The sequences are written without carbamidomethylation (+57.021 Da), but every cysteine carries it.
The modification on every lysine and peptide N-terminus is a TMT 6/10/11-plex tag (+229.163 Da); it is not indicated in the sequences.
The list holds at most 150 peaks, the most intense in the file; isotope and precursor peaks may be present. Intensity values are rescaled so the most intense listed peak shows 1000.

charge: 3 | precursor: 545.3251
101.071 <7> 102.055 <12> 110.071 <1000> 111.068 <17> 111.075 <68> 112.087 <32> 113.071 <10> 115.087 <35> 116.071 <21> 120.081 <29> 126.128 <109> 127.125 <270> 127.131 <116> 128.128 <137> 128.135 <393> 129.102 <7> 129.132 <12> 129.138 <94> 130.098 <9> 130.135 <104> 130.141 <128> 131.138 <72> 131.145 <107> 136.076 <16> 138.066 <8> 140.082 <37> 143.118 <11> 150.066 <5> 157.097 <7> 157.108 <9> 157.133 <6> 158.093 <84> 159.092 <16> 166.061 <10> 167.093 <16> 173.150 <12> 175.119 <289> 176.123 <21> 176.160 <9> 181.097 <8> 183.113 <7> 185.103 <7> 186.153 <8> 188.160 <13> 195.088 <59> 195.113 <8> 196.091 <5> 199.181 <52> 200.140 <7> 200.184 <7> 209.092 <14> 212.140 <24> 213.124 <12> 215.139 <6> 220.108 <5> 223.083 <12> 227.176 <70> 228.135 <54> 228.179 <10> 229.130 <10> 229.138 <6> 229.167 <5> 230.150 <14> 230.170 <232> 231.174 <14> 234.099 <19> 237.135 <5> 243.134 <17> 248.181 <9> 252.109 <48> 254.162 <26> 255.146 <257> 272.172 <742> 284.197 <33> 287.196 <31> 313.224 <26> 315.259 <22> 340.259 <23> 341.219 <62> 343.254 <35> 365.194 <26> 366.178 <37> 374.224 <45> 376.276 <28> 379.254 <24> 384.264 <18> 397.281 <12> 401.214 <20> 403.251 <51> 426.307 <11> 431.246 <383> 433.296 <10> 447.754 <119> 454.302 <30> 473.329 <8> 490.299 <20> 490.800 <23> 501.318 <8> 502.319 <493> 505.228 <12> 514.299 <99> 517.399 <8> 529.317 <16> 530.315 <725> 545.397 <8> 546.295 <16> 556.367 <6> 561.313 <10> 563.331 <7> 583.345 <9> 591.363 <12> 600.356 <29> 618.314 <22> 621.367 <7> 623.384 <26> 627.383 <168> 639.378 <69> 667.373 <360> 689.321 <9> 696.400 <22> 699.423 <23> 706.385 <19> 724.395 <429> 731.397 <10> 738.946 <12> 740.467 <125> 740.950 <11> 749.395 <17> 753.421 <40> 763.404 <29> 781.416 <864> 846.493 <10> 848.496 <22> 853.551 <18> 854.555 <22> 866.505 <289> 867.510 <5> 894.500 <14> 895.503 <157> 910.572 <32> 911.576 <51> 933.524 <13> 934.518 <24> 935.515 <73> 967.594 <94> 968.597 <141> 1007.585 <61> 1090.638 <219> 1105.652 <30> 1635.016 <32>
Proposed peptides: {"GSGVHGGLIILEPR": "almost certain"}
Modified residues: only the fixed ones | Chemical formula: C70[13C]4H125N20[15N]O20 | Mass error: +1.2 ppm | Intensity explained: 84% | Protein match: Liprin-beta-2 (PPFIBP2, Q8ND30) | Precursor neutral mass: 1632.953 Da | Order taken from the database: G1-S2
Ion assignments: 110.071 (imm H), 781.416 (b7), 272.172 (y2), 530.315 (b4), 502.319 (a4), 724.395 (b6), 128.135 (reporter ion), 431.246 (b3), 667.373 (b5), 175.119 (y1), 866.505 (a8), 127.125 (reporter ion), 255.146 (y2-NH3), 230.170 (cleaved tag), 627.383 (y5), 128.128 (reporter ion), 130.141 (reporter ion), 740.467 (y6), 447.754 (b8^2+), 127.131 (reporter ion), 126.128 (reporter ion), 131.145 (reporter ion), 130.135 (reporter ion), 514.299 (y4), 129.138 (reporter ion), 967.594 (y9), 158.093 (y1-NH3), 131.138 (reporter ion), 227.176 (internal-LI), 639.378 (a5), 111.075 (imm H 13C), 341.219 (internal-GGLI), 1007.585 (b9), 195.088 (internal-HG), 228.135 (internal-GGL), 199.181 (internal-LI-CO), 403.251 (a3), 252.109 (internal-HGG), 374.224 (b2), 753.421 (a7), 284.197 (internal-GLI), 112.087 (imm R-NH3), 910.572 (y8), 763.404 (b7-H2O), 254.162 (y2-H2O), 365.194 (internal-HGGL), 340.259 (internal-LII), 696.400 (a6), 176.123 (y1 13C), 401.214 (y3), 706.385 (b6-H2O), 853.551 (y7), 243.134 (internal-LE), 167.093 (internal-HG-CO), 894.500 (b8), 231.174 (cleaved tag 13C), 129.132 (reporter ion), 397.281 (internal-GLII), 102.055 (imm E), 228.179 (internal-LI 13C), 157.108 (y1-H2O), 129.102 (internal-GV-CO), 200.184 (internal-LI-CO 13C), 157.097 (internal-GV), 229.138 (internal-GGL 13C), 215.139 (internal-LE-CO), 196.091 (internal-HG 13C), 867.510 (a8 13C), 237.135 (internal-VH)

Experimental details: Species sampled: Homo sapiens. Pilot study mapping proteome and phosphoproteome changes in Barrett's esophagus lesions versus paired adjacent normal squamous tissue and biopsies from non-Barrett's patients. Two cohorts of ten biopsies each (discovery, deeply fractionated; validation, shallow) were TMT-multiplexed, with phosphopeptide enrichment. Sample details: material: esophageal biopsy; multiplexed: Barrett's esophagus, paired adjacent normal and non-Barrett's control biopsies. The digestion used trypsin. Acquired on Q Exactive HF-X. Fragment m/z values are singly charged equivalents where a charge could be assigned, and as recorded otherwise.